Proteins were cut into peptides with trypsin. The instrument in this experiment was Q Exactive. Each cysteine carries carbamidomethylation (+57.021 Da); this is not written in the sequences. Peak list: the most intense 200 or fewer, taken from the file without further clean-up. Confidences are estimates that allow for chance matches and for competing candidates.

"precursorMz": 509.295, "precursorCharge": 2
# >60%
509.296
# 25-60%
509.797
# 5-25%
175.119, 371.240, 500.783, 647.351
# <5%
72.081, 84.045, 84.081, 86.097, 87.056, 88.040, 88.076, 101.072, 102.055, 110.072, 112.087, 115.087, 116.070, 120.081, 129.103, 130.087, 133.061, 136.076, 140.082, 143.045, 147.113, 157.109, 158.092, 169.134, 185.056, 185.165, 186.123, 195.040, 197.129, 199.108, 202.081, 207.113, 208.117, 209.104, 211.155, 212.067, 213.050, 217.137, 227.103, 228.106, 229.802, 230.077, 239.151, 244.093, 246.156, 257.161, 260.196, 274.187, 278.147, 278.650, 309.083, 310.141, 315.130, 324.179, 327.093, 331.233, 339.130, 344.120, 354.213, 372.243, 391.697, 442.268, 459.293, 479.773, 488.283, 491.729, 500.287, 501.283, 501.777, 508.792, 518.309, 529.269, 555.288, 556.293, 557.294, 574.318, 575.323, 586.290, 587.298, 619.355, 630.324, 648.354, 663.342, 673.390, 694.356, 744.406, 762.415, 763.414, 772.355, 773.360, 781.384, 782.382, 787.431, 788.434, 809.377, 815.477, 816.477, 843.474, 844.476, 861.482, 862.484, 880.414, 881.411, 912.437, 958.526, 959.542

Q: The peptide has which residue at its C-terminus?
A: That is arginine (R).

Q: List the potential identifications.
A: RVVYEPVR
Confidence: 0.99

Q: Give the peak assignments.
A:
* 72.08 = Imm-V
* 84.05 = Imm-E-H2O
* 102.06 = Imm-E
* 112.09 = Imm-R-NH3
* 136.08 = Imm-Y
* 157.11 = y1-H2O
* 158.09 = y1-NH3
* 175.12 = y1
* 239.15 = b2-NH3
* 257.16 = y2-NH3
* 274.19 = y2
* 324.18 = b5++
* 354.21 = y3-NH3
* 371.24 = y3
* 372.24 = y3 M+1
* 500.29 = y4
* 500.78 = precursor-NH3++
* 501.28 = precursor-NH3++ M+1
* 509.30 = precursor++
* 509.80 = precursor++ M+1
* 518.31 = b4
* 619.36 = a5
* 630.32 = b5-NH3
* 647.35 = b5
* 648.35 = b5 M+1
* 663.34 = y5
* 744.41 = b6
* 762.42 = y6
* 763.41 = y6 M+1
* 815.48 = a7
* 816.48 = a7 M+1
* 843.47 = b7
* 844.48 = b7 M+1
* 861.48 = y7
* 862.48 = y7 M+1

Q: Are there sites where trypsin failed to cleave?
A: Yes, 1; the enzyme did not cut after R1.

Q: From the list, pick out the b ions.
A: b4, b5, b6 and b7.

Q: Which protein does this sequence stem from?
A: NADH-quinone oxidoreductase subunit C (nuoC, A0A9W6GTC1, Methylocystis echinoides), residues 164 to 171; it is shared, with other genes numbering 1.